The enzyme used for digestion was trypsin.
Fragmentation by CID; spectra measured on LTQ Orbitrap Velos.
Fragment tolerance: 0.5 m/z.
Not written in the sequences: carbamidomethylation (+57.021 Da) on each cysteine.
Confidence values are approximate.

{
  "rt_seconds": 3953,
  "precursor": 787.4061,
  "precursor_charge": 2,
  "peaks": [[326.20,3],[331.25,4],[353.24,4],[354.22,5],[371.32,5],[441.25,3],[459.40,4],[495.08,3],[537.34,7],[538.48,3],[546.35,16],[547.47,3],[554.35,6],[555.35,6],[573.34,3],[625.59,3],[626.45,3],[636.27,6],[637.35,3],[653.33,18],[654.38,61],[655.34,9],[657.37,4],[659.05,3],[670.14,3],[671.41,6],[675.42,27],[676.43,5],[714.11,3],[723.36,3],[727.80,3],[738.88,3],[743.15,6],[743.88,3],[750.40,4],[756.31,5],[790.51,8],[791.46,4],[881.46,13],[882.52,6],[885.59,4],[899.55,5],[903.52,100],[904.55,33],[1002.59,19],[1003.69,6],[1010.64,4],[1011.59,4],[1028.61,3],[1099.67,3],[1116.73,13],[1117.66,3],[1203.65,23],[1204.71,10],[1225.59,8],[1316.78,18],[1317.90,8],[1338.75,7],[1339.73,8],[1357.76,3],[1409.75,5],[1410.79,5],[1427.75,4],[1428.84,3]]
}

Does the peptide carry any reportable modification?
No, there is none to report.

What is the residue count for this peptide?
The peptide is 14 residues long.

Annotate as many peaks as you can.
y(3) (331.25) | y(4) (459.40) | y(5) (546.35) | y(6) (675.42) | y(7) (790.51) | y(8) (903.52) | y(9) (1002.59) | y(10) (1116.73) | y(11) (1203.65) | y(12) (1316.78) | y(12)²⁺ (659.05) | b(3) (371.32) | b(6) (671.41) | b(8) (899.55) | b(9) (1028.61) | y(6)-H2O (657.37) | y(8)-H2O (885.59) | y(10)-NH3 (1099.67) | b(3)-H2O (353.24) | b(3)-NH3 (354.22) | b(4)-NH3 (441.25) | b(5)-H2O (554.35) | b(6)-H2O (653.33) | b(6)-NH3 (654.38) | b(8)-H2O (881.46) | b(9)-H2O (1010.64) | b(9)-NH3 (1011.59) | b(11)-H2O (1225.59) | b(12)-H2O (1338.75) | b(12)-NH3 (1339.73) | b(13)-H2O (1409.75) | y(5) iso1 (547.47) | b(6)-NH3 iso1 (655.34) | y(6) iso1 (676.43) | y(7) iso1 (791.46) | y(8) iso1 (904.55) | y(9) iso1 (1003.69) | y(10) iso1 (1117.66) | y(11) iso1 (1204.71) | y(12) iso1 (1317.90)

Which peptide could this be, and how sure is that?
QEISNVLDESQIAK - 99%

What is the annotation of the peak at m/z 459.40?
m/z 459.40 represents y(4), namely the last 4 residues (QIAK), charge 1+.

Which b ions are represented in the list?
b3, b6, b8 and b9.